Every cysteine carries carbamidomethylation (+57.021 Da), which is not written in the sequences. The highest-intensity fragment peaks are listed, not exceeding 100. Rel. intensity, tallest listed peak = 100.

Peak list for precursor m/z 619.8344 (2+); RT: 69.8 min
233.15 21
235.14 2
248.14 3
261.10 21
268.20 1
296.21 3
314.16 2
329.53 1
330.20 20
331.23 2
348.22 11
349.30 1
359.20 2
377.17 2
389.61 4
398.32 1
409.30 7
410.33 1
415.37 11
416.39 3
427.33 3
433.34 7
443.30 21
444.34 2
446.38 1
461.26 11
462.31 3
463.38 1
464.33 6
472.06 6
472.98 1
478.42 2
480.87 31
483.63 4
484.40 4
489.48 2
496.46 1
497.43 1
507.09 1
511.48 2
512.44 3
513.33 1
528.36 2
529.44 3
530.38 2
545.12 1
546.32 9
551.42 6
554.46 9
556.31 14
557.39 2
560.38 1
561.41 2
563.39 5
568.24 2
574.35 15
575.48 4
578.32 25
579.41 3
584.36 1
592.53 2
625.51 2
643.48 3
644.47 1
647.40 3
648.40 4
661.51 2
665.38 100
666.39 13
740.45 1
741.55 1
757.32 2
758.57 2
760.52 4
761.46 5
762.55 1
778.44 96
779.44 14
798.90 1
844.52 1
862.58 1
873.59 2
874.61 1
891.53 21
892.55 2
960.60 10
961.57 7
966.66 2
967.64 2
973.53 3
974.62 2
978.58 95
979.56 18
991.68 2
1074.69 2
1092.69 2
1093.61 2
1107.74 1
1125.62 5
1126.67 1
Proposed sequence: IFSILSNSETK
Certainty: 0.99
Could also be: none found
Chemical formula: C55H91N13O19
Precursor mass error: -0.9 ppm
Explained intensity: 82%
Taxon: Mesomycoplasma hyopneumoniae
Measured neutral mass: 1237.654 Da
Peak annotations:
ion	m/z
a2	233.15
y2	248.14
b2	261.10
b3-H2O	330.20
b3	348.22
a4	433.34
b4-H2O	443.30
b4-H2O M+1	444.34
b4	461.26
b4 M+1	462.31
y4	464.33
y9-H2O^2+	480.87
y10-H2O^2+	554.46
b5-H2O	556.31
b5-H2O M+1	557.39
y10^2+	563.39
b5	574.35
b5 M+1	575.48
y5	578.32
y5 M+1	579.41
b6-H2O	643.48
b6-H2O M+1	644.47
y6-H2O	647.40
y6-NH3	648.40
y6	665.38
y6 M+1	666.39
y7-H2O	760.52
y7-NH3	761.46
y7-NH3 M+1	762.55
y7	778.44
y7 M+1	779.44
y8	891.53
y8 M+1	892.55
y9-H2O	960.60
b9-H2O	973.53
y9	978.58
y9 M+1	979.56
b9	991.68
b10-H2O	1074.69
y10	1125.62
y10 M+1	1126.67

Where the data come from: Species in the dataset: Mesomycoplasma hyopneumoniae 232 and Mycoplasma feriruminatoris. The proteins underwent trypsin digestion. These are CID spectra acquired on LTQ Orbitrap Velos. Fragment masses are of low resolution, good to about 0.5 m/z.